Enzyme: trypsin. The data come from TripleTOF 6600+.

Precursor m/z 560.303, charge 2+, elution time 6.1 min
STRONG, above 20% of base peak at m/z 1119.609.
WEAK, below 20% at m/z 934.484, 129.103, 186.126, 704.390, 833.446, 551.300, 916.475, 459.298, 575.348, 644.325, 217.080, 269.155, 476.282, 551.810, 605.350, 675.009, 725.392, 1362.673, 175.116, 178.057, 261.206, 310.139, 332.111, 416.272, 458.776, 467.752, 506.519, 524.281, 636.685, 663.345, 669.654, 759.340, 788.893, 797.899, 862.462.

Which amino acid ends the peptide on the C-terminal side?
Arginine, symbol R.

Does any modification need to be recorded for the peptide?
Nope.

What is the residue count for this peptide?
The peptide has 10 residues.

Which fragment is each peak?
175.116 y1, 476.282 y4, 575.348 y5, 704.390 y6, 833.446 y7, 934.484 y8, 467.752 y8++, 186.126 b2, 644.325 b6, 916.475 y8-H2O, 551.300 precursor-H2O++

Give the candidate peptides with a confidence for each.
GKTEEVITSR - 0.99